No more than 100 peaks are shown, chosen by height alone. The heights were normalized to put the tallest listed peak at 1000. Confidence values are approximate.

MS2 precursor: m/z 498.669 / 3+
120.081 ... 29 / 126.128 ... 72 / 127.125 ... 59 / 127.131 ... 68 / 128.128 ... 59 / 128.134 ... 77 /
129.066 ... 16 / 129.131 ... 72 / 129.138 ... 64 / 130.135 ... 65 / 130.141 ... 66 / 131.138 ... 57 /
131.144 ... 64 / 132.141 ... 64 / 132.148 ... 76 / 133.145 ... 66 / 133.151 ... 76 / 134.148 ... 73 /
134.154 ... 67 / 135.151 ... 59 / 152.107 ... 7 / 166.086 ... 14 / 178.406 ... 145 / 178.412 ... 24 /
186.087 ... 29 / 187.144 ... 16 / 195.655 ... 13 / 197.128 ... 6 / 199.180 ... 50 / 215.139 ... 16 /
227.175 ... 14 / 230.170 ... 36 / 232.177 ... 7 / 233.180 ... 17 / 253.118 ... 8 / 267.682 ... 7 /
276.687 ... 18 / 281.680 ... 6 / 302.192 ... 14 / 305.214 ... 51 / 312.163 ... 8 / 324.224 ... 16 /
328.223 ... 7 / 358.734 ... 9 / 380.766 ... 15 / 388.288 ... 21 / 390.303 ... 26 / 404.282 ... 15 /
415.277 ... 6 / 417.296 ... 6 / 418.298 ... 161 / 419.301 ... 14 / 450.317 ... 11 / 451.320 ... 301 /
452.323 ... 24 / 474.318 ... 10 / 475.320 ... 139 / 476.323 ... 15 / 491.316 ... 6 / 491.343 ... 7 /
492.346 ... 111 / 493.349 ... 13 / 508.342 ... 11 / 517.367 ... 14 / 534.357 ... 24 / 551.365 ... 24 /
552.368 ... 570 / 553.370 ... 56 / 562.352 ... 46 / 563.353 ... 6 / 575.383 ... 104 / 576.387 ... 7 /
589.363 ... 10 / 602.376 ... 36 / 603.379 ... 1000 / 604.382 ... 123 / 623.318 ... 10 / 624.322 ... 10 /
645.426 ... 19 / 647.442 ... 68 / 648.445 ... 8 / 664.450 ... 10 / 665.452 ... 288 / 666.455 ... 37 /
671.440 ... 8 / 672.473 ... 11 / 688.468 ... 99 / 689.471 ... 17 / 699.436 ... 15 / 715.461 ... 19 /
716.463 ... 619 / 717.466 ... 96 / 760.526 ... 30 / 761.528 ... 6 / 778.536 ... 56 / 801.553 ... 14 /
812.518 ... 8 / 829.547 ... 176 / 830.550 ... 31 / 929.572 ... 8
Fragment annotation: 451.320: y1 +K(+304.21); 552.368: y2 +T; 276.687: y2 2+; 665.452: y3 +L; 778.536: y4 +L; 418.298: b1 +(+304.21)-I; 475.320: b2 +G; 603.379: b3 +Q; 716.463: b4 +I; 829.547: b5 +L; 534.357: y2-H2O; 267.682: y2-H2O 2+; 647.442: y3-H2O; 324.224: y3-H2O 2+; 760.526: y4-H2O; 380.766: y4-H2O 2+; 699.436: b4-NH3; 812.518: b5-NH3; 390.303: a1; 575.383: a3; 688.468: a4; 801.553: a5; 186.087: int(GQ); 187.144: int(LT-CO); 197.128: int(LT-H2O); 199.180: int(IL-CO); 215.139: int(LT); 227.175: int(IL); 328.223: int(LLT); 305.214: tag ion; 126.128: reporter ion; 127.125: reporter ion; 127.131: reporter ion; 128.128: reporter ion; 128.134: reporter ion; 129.131: reporter ion; 129.138: reporter ion; 130.135: reporter ion; 130.141: reporter ion; 131.138: reporter ion; 131.144: reporter ion; 132.141: reporter ion; 132.148: reporter ion; 133.145: reporter ion; 133.151: reporter ion; 134.148: reporter ion; 134.154: reporter ion; 135.151: reporter ion; 419.301: b1 isotope; 452.323: y1 isotope; 476.323: b2 isotope; 553.370: y2 isotope; 576.387: a3 isotope; 604.382: b3 isotope; 648.445: y3-H2O isotope; 666.455: y3 isotope; 689.471: a4 isotope; 717.466: b4 isotope; 761.528: y4-H2O isotope; 830.550: b5 isotope
Best match: (+304.21)-IGQILLTK(+304.21) (secure)
PTMs: a TMTpro tag on the N-terminus and a TMTpro tag on K8; Monoisotopic mass: 1492.9838 Da; Share of listed intensity explained: 87%; Backbone bonds with an ion: 7 of 7; Neutral mass: 1492.985 Da; Residues whose order the peaks leave open: none

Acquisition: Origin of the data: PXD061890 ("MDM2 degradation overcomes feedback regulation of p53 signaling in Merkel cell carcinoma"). Organism: Homo sapiens. Cleaved with trypsin. The peptide ions were fragmented by HCD; the mass spectrometer was Orbitrap Fusion Lumos.